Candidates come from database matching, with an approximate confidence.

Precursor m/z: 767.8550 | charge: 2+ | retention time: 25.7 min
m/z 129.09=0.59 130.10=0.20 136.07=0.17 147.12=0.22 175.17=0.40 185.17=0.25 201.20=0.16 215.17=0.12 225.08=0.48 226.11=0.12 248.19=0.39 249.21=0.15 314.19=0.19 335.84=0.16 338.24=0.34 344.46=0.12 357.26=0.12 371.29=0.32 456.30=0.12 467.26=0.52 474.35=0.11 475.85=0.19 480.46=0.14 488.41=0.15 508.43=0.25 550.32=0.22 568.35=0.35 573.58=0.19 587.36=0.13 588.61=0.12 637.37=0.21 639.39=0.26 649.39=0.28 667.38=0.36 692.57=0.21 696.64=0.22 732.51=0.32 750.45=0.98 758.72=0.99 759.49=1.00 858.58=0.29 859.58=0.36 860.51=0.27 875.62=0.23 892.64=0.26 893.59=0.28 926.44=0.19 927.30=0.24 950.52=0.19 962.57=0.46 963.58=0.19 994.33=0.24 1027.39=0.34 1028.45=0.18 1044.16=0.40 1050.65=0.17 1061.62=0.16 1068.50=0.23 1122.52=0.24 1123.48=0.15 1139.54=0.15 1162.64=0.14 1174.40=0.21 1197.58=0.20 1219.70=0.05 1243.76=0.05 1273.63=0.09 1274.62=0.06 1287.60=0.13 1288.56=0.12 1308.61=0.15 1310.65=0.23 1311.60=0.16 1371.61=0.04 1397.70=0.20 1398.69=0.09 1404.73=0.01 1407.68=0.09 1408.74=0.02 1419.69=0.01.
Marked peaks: 129.09 -> y1-H2O, 147.12 -> y1, 225.08 -> b2, 248.19 -> y2, 338.24 -> b3, 467.26 -> b4, 508.43 -> y4, 639.39 -> b6, 758.72 -> precursor-H2O++, 1027.39 -> b10, 1028.45 -> b10 isotope, 1068.50 -> y10, 1174.40 -> b11, 1197.58 -> y11, 1287.60 -> b12, 1288.56 -> b12 isotope, 1310.65 -> y12, 1311.60 -> y12 isotope, 1371.61 -> b13-NH3, 1397.70 -> y13, 1398.69 -> y13 isotope
Interpretation: HSLEGDEGSDFITK (99%)
Mass error: +0.5 ppm; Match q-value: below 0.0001; Source protein: Gamma-taxilin (Txlng, Q8BHN1); Residues the ladder does not order: G5-D6, E7-D10

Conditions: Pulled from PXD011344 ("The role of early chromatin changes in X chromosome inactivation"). In terms of species, the sample is from Mus musculus. Digestion: trypsin. Which instrument and fragmentation? Orbitrap Fusion and HCD. Fragments were measured at unit resolution, so match them within 0.5 m/z.